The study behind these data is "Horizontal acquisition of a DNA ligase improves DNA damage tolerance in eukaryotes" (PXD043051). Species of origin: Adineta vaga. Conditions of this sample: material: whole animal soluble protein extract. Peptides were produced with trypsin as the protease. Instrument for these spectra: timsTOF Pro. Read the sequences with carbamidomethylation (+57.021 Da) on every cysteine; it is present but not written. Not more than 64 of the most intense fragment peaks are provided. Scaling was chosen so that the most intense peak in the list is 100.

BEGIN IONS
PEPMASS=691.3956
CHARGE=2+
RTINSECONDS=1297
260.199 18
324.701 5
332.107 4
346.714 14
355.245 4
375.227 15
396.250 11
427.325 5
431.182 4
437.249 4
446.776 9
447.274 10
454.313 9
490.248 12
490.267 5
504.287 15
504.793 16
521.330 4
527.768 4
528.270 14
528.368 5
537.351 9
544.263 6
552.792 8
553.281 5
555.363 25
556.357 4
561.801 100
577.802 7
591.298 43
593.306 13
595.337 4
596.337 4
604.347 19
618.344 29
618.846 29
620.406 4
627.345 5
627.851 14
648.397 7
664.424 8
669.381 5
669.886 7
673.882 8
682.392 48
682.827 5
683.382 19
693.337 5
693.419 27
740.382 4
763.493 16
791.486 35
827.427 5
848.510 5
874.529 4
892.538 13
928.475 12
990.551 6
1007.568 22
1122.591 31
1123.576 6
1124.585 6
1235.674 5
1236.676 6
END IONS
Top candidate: RVVVTHVTS[+27.9949]DLK
Estimated probability: 0.90
Precursor error: +3.0 ppm
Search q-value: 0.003
Measured neutral mass: 1380.777 Da
Order not shown by the fragments: R1-V3
Identified fragments:
y2 260.20
y3 375.23
y4 490.25
y5 591.30
y7 827.43
y8 928.48
b3 355.25
b4 454.31
b5 555.36
b6^2 346.71
b7 791.49
b7^2 396.25
b8 892.54
b8^2 446.78
b9 1007.57
b9^2 504.29
b10 1122.59
b10^2 561.80
b11 1235.67
b11^2 618.34
y11-H2O^2 604.35
b5-H2O 537.35
b8-H2O 874.53
b9-NH3 990.55
b10-H2O^2 552.79
b10-NH3^2 553.28
a7 763.49
prec-H2O^2 682.39
int. TS[+27.9949]D 332.11
int. VVTH 437.25
b8^2 isotope 447.27
b9^2 isotope 504.79
b11^2 isotope 618.85
b11 isotope 1236.68